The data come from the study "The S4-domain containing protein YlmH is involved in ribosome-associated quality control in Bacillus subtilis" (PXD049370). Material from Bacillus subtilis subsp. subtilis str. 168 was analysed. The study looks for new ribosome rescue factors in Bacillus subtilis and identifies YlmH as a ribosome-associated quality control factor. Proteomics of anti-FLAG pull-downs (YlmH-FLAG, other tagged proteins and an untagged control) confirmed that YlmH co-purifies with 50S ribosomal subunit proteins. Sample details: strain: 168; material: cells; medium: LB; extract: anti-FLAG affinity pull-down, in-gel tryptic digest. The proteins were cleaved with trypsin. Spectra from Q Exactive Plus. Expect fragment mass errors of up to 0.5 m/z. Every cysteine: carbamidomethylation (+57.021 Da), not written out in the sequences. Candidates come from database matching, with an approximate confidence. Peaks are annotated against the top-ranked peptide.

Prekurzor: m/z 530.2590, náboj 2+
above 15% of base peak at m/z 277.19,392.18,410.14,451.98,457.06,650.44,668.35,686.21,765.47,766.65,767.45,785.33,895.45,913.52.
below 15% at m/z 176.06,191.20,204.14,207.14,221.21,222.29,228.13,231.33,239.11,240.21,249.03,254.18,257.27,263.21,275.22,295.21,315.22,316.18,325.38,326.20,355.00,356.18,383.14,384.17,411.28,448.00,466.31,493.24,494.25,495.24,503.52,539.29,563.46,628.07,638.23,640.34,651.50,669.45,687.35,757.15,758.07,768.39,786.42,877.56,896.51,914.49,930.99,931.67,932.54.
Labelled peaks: y2 = 275.22, y5 = 650.44, y6 = 765.47, y7 2+ = 451.98, b2 = 295.21, b3 = 410.14, b4 = 539.29, b5 = 686.21, b6 = 785.33, b7 = 913.52, y2-H2O = 257.27, b2-H2O = 277.19, b3-H2O = 392.18, b5-H2O = 668.35, b7-H2O = 895.45, b3 isotope = 411.28, y5 isotope = 651.50, b5-H2O isotope = 669.45, b5 isotope = 687.35, y6 isotope = 766.65, b6 isotope = 786.42, b7 isotope = 914.49
Assignment: (fo)-EHDEFVKK
Confidence in the match: very likely
Calculated monoisotopic mass: 1058.5033 Da; Error: +0.2 ppm; Cleavages seen: 7 of 7; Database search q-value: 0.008; Protein: Replication initiation factor RepA (repA, Q84BM6); Protein's organism: Bacillus subtilis